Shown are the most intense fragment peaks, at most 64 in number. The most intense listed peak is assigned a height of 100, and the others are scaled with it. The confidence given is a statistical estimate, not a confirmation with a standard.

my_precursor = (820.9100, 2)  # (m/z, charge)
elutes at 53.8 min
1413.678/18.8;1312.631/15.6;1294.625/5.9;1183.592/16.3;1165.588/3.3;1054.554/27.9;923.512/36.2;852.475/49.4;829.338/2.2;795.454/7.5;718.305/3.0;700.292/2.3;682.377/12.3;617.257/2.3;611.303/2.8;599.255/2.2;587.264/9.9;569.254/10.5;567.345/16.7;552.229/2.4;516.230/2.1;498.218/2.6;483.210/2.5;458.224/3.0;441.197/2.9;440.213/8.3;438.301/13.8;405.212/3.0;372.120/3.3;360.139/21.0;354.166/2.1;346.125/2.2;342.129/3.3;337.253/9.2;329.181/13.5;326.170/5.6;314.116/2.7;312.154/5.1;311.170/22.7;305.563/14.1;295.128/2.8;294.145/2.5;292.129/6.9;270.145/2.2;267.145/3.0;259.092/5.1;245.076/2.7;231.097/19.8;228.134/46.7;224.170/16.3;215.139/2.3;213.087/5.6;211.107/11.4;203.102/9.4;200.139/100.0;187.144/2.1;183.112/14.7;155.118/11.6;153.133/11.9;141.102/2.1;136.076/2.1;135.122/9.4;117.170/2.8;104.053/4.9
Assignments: 200.139 -> a2+, 852.475 -> y8+, 228.134 -> b2+, 923.512 -> y9+, 1054.554 -> y10+, 311.170 -> b3-H2O+, 360.139 -> internal-TEE, 231.097 -> internal-TE, 1413.678 -> y13+, 567.345 -> y5+, 224.170 -> y2+, 1183.592 -> y11+, 1312.631 -> y12+, 438.301 -> y4+, 329.181 -> b3+, 153.133 -> y1+, 211.107 -> b2-NH3+, 569.254 -> b5-H2O+, 587.264 -> b5+, 135.122 -> y1-H2O+, 203.102 -> internal-TE-CO, 337.253 -> y3+, 440.213 -> b4-H2O+, 795.454 -> y7+, 1294.625 -> y12-H2O+, 213.087 -> internal-TE-H2O, 312.154 -> b3-NH3+, 259.092 -> internal-EE, 104.053 -> imm M, 342.129 -> internal-TEE-H2O, 1165.588 -> y11-H2O+, 458.224 -> b4+, 718.305 -> b6+, 441.197 -> b4-NH3+, 245.076 -> internal-DE, 215.139 -> internal-LT, 700.292 -> b6-H2O+, 829.338 -> b8-NH3+, 346.125 -> internal-DET, 187.144 -> internal-LT-CO
Rank 1: NLTEEMAGLDETIAK[+6.0201]
P(correct): 0.99
Theoretical neutral mass: 1639.8070 Da; Mass error: -1.0 ppm; Intensity explained: 84%; Bond coverage: 12 of 14; Measured neutral mass: 1639.805 Da; Order not shown by the fragments: N1-L2, L9-D10

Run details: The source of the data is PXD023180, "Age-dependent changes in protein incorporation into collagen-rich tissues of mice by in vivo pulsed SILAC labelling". Sample origin: Mus musculus. Recorded for this sample: treatment: pulsed SILAC heavy lysine diet. Digestion was done with trypsin. MS2 fragmentation method: HCD.